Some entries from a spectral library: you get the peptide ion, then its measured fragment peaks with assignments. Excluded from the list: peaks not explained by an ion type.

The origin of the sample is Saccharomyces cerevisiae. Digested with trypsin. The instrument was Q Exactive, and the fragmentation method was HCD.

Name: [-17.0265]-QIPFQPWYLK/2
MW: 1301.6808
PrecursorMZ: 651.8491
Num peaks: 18
101.072 9 Q immonium
120.081 14 F immonium
129.103 9 y1-H2O
136.076 7 Y immonium
147.113 17 y1
197.129 16 a2
260.195 9 y2
322.177 11 b3
373.188 54 int. PFQ
423.257 10 y3
447.202 16 int. PWY
539.791 66 y8(2+)
560.282 8 int. PWYL
706.393 100 y5
817.422 27 y6-NH3
834.451 12 y6
981.516 21 y7
1078.556 9 y8
Probability correct: 99%

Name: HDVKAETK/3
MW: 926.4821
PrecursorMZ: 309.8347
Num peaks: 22
72.082 27 V immonium
74.061 13 y1(2+)
84.045 9 E-H2O immonium
84.082 83 K-NH3 immonium
88.040 11 D immonium
102.056 6 E immonium
110.072 56 H immonium
129.103 100 y1-H2O
130.087 22 y1-NH3
147.113 31 y1
248.161 26 y2
253.093 64 b2
267.146 12 b5-H2O(2+)
276.151 12 b5(2+)
304.160 7 prec-NH3(3+)
334.151 12 b3-H2O
338.206 19 y6(2+)
352.162 16 b3
359.193 9 y3-H2O
377.202 8 y3
448.241 30 y4
576.334 8 y5
Probability correct: 99%

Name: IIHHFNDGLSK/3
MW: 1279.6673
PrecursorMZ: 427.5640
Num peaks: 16
110.072 81 H immonium
120.081 28 F immonium
129.103 66 y1-H2O
130.087 30 y1-NH3
147.113 57 y1
199.181 71 a2
234.145 36 y2
251.151 31 b4(2+)
275.126 27 int. HH
404.254 17 y4
459.227 45 y8(2+)
527.758 100 y9(2+)
584.300 26 y10(2+)
633.320 13 y6
780.390 29 y7
917.446 39 y8
Probability correct: 99%

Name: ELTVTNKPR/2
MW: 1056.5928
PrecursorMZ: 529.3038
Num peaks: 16
74.061 23 T immonium
84.045 24 E-H2O immonium
84.081 35 K-NH3 immonium
86.097 47 L/I immonium
102.056 25 a1
175.119 41 y1
215.139 81 a2
243.134 32 b2
272.171 26 y2
326.172 28 b3-H2O
408.240 60 y7(2+)
514.309 25 y4
520.301 100 prec-H2O(2+)
615.359 91 y5
714.424 32 y6
815.471 73 y7
Probability correct: 99%

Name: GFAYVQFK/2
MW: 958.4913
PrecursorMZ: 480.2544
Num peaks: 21
72.082 50 V immonium
84.046 6 Q-NH3 immonium
84.082 4 K-NH3 immonium
120.081 54 F immonium
129.103 7 y1-H2O
136.076 26 Y immonium
147.113 10 y1
177.103 100 a2
205.097 39 b2
207.113 8 int. AY-CO
228.134 5 int. VQ
235.108 9 int. AY
276.135 12 b3
294.181 10 y2
391.201 5 int. YVQ
405.212 8 y3-NH3
422.241 8 y3
462.236 5 int. AYVQ
521.309 19 y4
684.372 23 y5
755.411 36 y6
Probability correct: 99%